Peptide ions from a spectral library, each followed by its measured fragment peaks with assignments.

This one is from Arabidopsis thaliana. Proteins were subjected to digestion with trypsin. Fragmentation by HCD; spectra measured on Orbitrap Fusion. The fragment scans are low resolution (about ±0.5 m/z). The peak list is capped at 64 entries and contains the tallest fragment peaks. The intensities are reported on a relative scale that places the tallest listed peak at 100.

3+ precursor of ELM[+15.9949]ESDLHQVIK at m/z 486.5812
206.98 | 20
215.14 | 77 "a2"
225.29 | 17
233.03 | 17
249.10 | 17
260.23 | 26 "y2"
266.06 | 15
277.05 | 17
312.82 | 100 "y5^2"
359.34 | 20 "y3"
360.22 | 19
369.26 | 72 "y6^2"
372.14 | 57 "b3-H2O"
373.23 | 19 "b3-H2O isotope"
379.16 | 18
384.75 | 41
393.98 | 16
397.26 | 19
399.15 | 15
416.21 | 26
426.71 | 16 "y7^2"
427.31 | 23
442.44 | 17
446.74 | 24
453.71 | 38
459.34 | 58
460.02 | 51
470.12 | 69 "y8^2"
470.71 | 22
474.43 | 15
477.01 | 15
478.36 | 16
489.27 | 15
500.17 | 16
501.22 | 16
509.22 | 23
526.00 | 57
526.81 | 19
528.02 | 22
528.68 | 41
535.41 | 15
546.07 | 29
554.08 | 16
563.26 | 17
565.18 | 25
576.20 | 22
576.88 | 20
577.37 | 17
581.99 | 18
608.29 | 23 "y10^2"
615.34 | 14
624.44 | 57 "y5"
625.40 | 15 "y5 isotope"
639.08 | 22
664.40 | 15
680.24 | 17
692.28 | 19
693.15 | 18
737.45 | 18 "y6"
744.51 | 22
771.42 | 18
809.37 | 17
939.43 | 24 "y8"
940.49 | 22
How sure: 99%

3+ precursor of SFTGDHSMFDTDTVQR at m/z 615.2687
207.11 | 100 "a2"
208.05 | 9
217.13 | 4 "b2-H2O"
225.07 | 4
235.05 | 16 "b2"
286.16 | 5 "y2-NH3"
303.16 | 8 "y2"
310.08 | 3
383.21 | 5
385.33 | 4 "y3-NH3"
394.05 | 4
402.28 | 11 "y3"
411.22 | 5
480.12 | 4
498.43 | 8
503.31 | 33 "y4"
504.40 | 6 "y4 isotope"
554.13 | 4
554.81 | 3
611.20 | 6
618.31 | 26 "y5"
619.30 | 8 "y5 isotope"
629.28 | 6
659.63 | 4
660.27 | 5
669.02 | 11 "y11^2"
714.24 | 5 "b7-H2O"
719.41 | 30 "y6"
720.40 | 11 "y6 isotope"
732.32 | 4 "b7"
733.26 | 4
745.89 | 3
754.88 | 10 "y13^2"
755.61 | 5
776.24 | 5
787.49 | 7
796.28 | 10 "y14-H2O^2"
797.03 | 21
805.77 | 71 "y14^2"
807.61 | 3
816.30 | 4 "y7-H2O"
817.26 | 5
834.41 | 24 "y7"
835.34 | 12
845.25 | 6
846.47 | 4
863.32 | 4 "b8"
864.45 | 3
879.28 | 5
891.41 | 11
892.30 | 4
963.39 | 7
964.41 | 4
981.51 | 18 "y8"
982.50 | 10 "y8 isotope"
983.61 | 3
1107.45 | 4 "b10-H2O"
1112.54 | 12 "y9"
1113.66 | 7 "y9 isotope"
1125.56 | 5 "b10"
1126.39 | 5
1199.50 | 14 "y10"
1200.48 | 11 "y10 isotope"
1201.38 | 3
How sure: 99%

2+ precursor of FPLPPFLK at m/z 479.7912
211.16 | 22
212.10 | 4
213.01 | 3
215.08 | 3
217.13 | 23 "a2"
229.11 | 3
230.23 | 3
233.14 | 5
240.06 | 6
245.12 | 22 "b2"
246.12 | 8
257.15 | 3
258.38 | 6
261.18 | 2
263.09 | 3
270.07 | 3
279.12 | 12
280.24 | 3
285.75 | 3
301.13 | 10 "y5^2"
314.35 | 3
323.09 | 7
324.09 | 3
341.13 | 13 "b3-NH3"
342.13 | 11
343.03 | 4
344.28 | 3
358.05 | 10 "b3 or y6^2"
359.11 | 5
397.17 | 3
406.42 | 7
407.19 | 5
427.27 | 7 "a4"
454.30 | 4
455.23 | 13 "b4"
456.38 | 4 "b4 isotope"
471.22 | 3
473.29 | 9
474.10 | 3
484.01 | 3
486.28 | 2
488.18 | 2
504.30 | 12 "y4"
505.33 | 4 "y4 isotope"
530.15 | 18
531.31 | 10
548.19 | 6
549.20 | 2
552.36 | 3 "b5"
568.51 | 9
583.32 | 8 "y5-H2O"
584.16 | 6
588.48 | 3
600.97 | 4
601.34 | 100 "y5"
601.84 | 13
602.39 | 36
603.18 | 5
604.01 | 3
699.28 | 4 "b6"
714.50 | 17 "y6"
715.41 | 8 "y6 isotope"
811.46 | 7 "y7"
812.45 | 3 "b7"
How sure: 99%